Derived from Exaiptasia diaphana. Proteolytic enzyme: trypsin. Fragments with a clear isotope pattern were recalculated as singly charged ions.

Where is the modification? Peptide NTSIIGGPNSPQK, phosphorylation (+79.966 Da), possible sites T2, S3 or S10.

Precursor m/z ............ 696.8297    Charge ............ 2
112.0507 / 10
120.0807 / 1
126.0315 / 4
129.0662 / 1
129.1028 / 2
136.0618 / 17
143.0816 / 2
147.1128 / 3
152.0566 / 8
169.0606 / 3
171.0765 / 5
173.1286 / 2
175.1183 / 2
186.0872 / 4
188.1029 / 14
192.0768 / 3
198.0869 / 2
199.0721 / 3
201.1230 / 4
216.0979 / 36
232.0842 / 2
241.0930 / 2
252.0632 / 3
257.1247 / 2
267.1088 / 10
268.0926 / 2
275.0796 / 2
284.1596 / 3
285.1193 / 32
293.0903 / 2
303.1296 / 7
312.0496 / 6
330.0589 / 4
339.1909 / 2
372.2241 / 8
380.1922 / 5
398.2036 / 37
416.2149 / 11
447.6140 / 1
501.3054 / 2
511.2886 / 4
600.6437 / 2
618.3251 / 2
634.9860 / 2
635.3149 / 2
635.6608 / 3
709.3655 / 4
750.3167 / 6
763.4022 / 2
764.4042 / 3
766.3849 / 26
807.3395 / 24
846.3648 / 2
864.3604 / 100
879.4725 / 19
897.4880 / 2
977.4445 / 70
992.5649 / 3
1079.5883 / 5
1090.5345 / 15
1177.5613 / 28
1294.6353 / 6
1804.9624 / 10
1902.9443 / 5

ion(s): y7 at 807.3395, y8 at 864.3604 and y9 at 977.4445 | fits: S10 | does not fit: S3. b2 at 216.0979, y8 at 864.3604 and y9 at 977.4445: consistent with S10, not with T2. The site of modification is S10; the peptide is NTSIIGGPNS(+79.97)PQK.

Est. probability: 99%
Peak annotations:
ion	m/z
y8	864.3604
y9	977.4445
b4-H2O	398.2036
b2	216.0979
b3-H2O	285.1193
y11	1177.5613
y8-H3PO4	766.3849
y7	807.3395
y9-H3PO4	879.4725
y10	1090.5345
a2	188.1029
b4	416.2149
y3	372.2241
b3	303.1296
y6	750.3167
y11-H3PO4	1079.5883
internal SI	201.1230
y7-H3PO4	709.3655
b5-H2O	511.2886
y1	147.1128
b2-NH3	199.0721
b2-H2O	198.0869
y1-H2O	129.1028
internal SI-CO	173.1286